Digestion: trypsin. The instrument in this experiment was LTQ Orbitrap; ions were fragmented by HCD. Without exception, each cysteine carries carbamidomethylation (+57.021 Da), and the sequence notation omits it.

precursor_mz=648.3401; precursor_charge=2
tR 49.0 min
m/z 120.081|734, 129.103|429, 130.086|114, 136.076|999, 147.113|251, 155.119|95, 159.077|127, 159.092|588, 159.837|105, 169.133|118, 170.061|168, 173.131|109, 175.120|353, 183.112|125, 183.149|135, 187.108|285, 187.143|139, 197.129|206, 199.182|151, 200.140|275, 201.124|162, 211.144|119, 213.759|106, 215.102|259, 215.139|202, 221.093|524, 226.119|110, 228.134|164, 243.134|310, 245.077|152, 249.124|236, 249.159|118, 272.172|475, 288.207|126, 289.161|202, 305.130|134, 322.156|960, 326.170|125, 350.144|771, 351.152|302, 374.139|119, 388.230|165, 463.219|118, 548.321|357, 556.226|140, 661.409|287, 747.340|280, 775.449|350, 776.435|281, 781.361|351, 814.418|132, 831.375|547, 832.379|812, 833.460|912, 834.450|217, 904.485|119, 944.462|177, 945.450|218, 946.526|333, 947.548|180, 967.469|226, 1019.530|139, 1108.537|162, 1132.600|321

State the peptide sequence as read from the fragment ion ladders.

The uncharged mass of the precursor at m/z 648.3401 (2+) is 1294.666 Da.

With water plus a proton (19.018) as the starting point, the y ladder from the C-terminus reads:
y1 175.120: +156.102 = R
y2 272.172: +97.052 = P
y4 548.321: +276.149 = a gap, perhaps L/I + Y
y5 661.409: +113.088 = L/I
y6 776.435: +115.026 = D
y7 833.460: +57.025 = G
y8 946.526: +113.066 = L/I
y 1132.600: +186.074 = a gap, perhaps W, or A + D, or E + G
Remainder from the last y ion to MH+: 163.07 = Y

Start at 1.007 (a proton) and follow the b series from the N-terminus:
b2 221.093: +220.086 = a gap, perhaps G + Y
b4 463.219: +242.126 = a gap, perhaps E + L/I, or K + N

From b 221.093, y 1132.600 and the neutral mass: 57.01 = G
From b 221.093, y 946.526 and the neutral mass: 129.06 = E

Result: YGELGDL[gap 276.149]PR, incomplete where a mass is shown. I and L are not distinguished.

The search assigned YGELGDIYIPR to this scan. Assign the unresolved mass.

The gap of 276.149 is YI, calculated 276.147.
Calculated mass 1294.656 Da; observed 1294.666 Da.

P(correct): 99%
What each peak is: [(136.076, "imm(Y)"), (175.120, "y1"), (221.093, "b2"), (272.172, "y2"), (463.219, "b4"), (548.321, "y4"), (661.409, "y5"), (776.435, "y6"), (833.460, "y7"), (946.526, "y8"), (1132.600, "y10")]